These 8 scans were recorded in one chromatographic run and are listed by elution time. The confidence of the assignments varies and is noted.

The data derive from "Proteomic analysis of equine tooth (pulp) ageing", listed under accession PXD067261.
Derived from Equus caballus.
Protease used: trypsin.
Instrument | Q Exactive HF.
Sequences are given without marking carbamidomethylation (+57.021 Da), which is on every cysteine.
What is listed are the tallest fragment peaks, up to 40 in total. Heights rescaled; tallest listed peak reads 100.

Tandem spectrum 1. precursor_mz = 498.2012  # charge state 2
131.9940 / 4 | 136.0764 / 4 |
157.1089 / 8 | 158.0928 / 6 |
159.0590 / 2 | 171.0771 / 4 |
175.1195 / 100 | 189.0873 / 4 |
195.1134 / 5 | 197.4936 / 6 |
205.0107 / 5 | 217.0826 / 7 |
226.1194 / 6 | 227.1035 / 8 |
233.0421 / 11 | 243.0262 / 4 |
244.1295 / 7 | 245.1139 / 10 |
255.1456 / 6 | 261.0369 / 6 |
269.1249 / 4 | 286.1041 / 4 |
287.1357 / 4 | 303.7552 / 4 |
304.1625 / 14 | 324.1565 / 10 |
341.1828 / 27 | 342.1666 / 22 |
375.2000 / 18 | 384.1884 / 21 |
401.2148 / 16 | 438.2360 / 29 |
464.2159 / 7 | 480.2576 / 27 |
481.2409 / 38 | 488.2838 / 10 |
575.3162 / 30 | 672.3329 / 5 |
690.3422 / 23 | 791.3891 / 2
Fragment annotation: none made
Candidate: no peptide assigned

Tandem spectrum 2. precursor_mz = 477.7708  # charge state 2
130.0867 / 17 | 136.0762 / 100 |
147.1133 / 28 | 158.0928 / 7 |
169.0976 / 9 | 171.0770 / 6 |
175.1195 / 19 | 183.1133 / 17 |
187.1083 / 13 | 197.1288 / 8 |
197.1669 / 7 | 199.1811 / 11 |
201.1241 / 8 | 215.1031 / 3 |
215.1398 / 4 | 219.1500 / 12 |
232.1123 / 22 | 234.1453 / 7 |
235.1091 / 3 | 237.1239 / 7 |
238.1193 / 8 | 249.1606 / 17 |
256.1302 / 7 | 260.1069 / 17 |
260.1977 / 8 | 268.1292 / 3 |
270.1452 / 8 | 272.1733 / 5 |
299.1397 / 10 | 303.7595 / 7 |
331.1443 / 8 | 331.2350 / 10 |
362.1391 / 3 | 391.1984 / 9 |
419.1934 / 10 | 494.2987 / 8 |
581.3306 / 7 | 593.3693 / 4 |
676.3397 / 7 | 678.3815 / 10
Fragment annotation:
147.1133 → y1
260.1977 → y2
494.2987 → y4
581.3306 → y5
678.3815 → y6
130.0867 → y1-NH3
249.1606 → a2
235.1091 → AY internal
238.1193 → PSA-H2O internal
256.1302 → PSA internal
419.1934 → YPSA internal
136.0762 → imm(Y)
Candidate: IYPSAYIK, probability 85%; alternatively something else, probability 15%
Modified residues: none
Organism: Equus caballus
Order not shown by the fragments: I1-Y2, A5-Y6

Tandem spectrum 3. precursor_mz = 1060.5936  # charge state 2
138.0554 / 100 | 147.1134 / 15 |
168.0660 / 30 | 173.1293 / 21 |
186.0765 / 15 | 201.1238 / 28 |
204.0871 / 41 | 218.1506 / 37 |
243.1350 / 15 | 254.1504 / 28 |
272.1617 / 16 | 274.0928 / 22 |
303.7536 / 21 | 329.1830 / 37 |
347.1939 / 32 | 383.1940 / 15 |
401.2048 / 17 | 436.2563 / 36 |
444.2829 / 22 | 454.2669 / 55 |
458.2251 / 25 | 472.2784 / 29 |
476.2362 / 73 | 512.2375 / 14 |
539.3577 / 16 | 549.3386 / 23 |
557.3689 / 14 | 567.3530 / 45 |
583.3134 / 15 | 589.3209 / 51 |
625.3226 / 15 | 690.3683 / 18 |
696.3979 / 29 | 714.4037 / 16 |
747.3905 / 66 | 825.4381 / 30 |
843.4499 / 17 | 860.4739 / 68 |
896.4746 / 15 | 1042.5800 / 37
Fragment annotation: none made
Candidate: no reliable match

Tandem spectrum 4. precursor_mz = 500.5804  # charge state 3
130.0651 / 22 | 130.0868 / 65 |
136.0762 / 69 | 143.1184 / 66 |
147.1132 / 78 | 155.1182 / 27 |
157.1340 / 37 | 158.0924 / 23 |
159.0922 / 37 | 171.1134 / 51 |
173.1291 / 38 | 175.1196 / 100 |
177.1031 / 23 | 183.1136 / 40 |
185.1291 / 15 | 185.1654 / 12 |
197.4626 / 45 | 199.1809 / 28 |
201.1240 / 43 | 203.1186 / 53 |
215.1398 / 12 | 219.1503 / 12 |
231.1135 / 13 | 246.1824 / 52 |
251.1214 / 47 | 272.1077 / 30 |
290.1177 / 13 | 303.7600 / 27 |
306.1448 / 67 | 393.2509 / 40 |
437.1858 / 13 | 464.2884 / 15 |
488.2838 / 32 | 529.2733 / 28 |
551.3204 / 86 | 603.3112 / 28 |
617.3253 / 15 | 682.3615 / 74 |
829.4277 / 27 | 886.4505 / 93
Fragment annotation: none made
Candidate: unassigned

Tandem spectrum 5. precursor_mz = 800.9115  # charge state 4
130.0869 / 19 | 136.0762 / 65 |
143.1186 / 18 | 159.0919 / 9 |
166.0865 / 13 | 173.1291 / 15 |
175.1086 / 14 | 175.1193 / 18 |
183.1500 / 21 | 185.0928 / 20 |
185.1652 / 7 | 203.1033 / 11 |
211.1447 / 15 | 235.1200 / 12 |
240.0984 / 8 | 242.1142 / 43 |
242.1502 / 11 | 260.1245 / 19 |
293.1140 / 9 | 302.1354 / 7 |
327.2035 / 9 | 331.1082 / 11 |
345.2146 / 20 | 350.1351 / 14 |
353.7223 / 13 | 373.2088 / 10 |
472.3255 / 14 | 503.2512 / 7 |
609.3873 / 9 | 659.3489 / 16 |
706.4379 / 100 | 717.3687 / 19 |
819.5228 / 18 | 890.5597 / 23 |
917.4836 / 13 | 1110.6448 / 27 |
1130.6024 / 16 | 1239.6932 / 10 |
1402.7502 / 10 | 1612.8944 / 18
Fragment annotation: none made
Candidate: unknown
Several fragments fit a peptide of similar m/z: TTGIVM(ox)DSGDGVTHTVPIYEGYALPHAILR (4+), giving y1 175.1193, b2 203.1033, b3 260.1245, b4 373.2088, y4 472.3255, y5 609.3873, y6 706.4379, y7 819.5228, y8 890.5597, y10 1110.6448, y12 1402.7502, y14 1612.8944

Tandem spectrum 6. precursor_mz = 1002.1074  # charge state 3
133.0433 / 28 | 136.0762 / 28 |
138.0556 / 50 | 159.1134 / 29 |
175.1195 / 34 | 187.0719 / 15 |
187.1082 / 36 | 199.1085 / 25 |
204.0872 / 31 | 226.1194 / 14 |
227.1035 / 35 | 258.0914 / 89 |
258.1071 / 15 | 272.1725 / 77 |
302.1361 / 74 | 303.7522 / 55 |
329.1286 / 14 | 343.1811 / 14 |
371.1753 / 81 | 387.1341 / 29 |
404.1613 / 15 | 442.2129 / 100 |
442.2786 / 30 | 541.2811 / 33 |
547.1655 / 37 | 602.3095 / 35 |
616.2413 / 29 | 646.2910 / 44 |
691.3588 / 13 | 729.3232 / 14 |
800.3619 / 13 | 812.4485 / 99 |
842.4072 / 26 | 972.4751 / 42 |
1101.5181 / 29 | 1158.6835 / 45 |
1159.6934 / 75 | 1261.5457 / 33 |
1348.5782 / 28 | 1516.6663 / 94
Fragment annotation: none made
Candidate: no reliable match

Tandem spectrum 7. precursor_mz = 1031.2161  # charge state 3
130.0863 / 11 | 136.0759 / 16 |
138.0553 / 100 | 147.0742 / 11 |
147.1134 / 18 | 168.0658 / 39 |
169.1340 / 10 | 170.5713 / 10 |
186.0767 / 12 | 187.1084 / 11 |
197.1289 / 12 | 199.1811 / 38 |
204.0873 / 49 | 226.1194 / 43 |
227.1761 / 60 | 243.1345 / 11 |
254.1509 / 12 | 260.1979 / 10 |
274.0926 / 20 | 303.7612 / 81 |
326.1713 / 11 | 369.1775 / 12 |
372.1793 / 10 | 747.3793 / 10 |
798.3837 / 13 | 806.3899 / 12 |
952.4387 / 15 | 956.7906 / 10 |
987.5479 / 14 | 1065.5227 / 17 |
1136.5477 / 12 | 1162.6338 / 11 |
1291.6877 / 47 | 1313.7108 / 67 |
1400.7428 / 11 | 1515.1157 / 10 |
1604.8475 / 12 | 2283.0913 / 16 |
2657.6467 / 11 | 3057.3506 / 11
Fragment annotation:
147.1134 → y1
260.1979 → y2
987.5479 → y10
1313.7108 → y13
1400.7428 → y14
227.1761 → b2
1291.6877 → b11
1604.8475 → b14
130.0863 → y1-NH3
199.1811 → a2
326.1713 → IPD internal
372.1793 → LEE internal
Candidate: LLIPDRDPLEEIAESSPQTAANSAAELLK, probability 90%
Modified residues: none
Organism: Equus caballus
Order not shown by the fragments: I3-E11, I12-E14, P17-T19, A20-L27

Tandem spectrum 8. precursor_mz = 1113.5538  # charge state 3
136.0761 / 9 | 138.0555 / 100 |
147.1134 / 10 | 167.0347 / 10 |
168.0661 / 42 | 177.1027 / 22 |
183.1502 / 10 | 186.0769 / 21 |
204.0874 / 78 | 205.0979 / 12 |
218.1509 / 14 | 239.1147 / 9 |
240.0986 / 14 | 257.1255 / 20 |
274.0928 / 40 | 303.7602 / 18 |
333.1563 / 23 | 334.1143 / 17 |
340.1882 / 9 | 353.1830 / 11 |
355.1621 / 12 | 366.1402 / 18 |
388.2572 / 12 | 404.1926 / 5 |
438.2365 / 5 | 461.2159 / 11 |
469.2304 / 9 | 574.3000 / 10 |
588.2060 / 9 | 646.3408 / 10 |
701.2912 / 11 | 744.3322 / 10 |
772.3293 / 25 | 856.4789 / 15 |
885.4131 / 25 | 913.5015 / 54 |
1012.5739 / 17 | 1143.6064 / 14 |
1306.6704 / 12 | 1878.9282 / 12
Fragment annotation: none made
Candidate: no reliable match